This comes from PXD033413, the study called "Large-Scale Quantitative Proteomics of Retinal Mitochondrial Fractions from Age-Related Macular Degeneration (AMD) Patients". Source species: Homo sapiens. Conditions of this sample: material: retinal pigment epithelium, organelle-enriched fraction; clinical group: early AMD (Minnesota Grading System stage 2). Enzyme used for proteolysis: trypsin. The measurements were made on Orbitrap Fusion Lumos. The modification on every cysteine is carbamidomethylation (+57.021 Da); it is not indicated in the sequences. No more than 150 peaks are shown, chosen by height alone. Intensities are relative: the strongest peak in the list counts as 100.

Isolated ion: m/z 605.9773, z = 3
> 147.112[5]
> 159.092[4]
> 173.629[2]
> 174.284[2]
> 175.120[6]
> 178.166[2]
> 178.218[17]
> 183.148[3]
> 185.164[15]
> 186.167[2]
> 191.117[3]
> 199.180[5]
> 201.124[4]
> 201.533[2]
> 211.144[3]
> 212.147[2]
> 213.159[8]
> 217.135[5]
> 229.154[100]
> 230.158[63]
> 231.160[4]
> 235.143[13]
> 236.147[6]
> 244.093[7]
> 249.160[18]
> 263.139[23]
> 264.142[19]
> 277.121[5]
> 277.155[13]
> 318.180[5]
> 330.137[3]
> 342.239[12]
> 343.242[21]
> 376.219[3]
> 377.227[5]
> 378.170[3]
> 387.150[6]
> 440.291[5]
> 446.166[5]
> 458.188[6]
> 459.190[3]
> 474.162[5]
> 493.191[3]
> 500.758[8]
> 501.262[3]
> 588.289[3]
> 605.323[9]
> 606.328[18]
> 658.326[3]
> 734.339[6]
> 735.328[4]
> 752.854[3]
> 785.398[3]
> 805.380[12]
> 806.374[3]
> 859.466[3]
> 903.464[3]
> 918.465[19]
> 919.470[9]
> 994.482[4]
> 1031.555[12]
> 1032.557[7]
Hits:
- VLVDDGWILAYCHVR	almost certain
Mods: only the fixed ones | Chemical formula: C83H126N22O22S | Calculated mass: 1814.9138 Da | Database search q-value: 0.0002 | From protein: Prolyl endopeptidase-like (PREPL, Q4J6C6) | Protein positions: 496-510 | Protein's organism: Homo sapiens
Matched peaks: 918.465 is y7, 185.164 is a2, 1031.555 is y8, 805.380 is y6, 919.470 is y7 isotope, 213.159 is b2, 1032.557 is y8 isotope, 734.339 is y5, 175.120 is y1, 387.150 is internal VDDG, 474.162 is internal DDGW, 159.092 is immonium W, 785.398 is b7, 752.854 is y12++, 186.167 is a2 isotope